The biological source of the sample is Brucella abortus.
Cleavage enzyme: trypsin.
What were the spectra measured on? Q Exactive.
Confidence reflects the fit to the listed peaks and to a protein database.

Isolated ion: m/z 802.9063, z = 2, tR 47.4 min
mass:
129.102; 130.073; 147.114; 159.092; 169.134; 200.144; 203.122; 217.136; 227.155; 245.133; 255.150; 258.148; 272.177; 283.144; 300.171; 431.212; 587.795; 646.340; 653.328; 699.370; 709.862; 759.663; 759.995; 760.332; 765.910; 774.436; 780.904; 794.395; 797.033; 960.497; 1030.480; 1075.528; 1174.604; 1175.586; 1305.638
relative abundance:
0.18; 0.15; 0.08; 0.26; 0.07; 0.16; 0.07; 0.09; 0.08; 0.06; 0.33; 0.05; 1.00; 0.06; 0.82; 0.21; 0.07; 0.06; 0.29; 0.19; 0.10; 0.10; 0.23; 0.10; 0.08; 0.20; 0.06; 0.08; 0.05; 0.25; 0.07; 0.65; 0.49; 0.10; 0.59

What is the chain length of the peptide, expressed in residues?
Residues: 13.

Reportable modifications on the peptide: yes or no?
No, there is none to report.

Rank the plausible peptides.
WLMVDADKEQLEK
Probability: 0.99
Also possible: none

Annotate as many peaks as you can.
147.114 = y(1) | 646.340 = y(5) | 774.436 = y(6) | 960.497 = y(8) | 1075.528 = y(9) | 1174.604 = y(10) | 587.795 = y(10)(2+) | 1305.638 = y(11) | 653.328 = y(11)(2+) | 709.862 = y(12)(2+) | 300.171 = b(2) | 431.212 = b(3) | 129.102 = y(1)-H2O | 258.148 = y(2)-H2O | 272.177 = a(2) | 794.395 = parent-NH3(2+) | 217.136 = internal LM-CO | 245.133 = internal LM | 159.092 = imm. W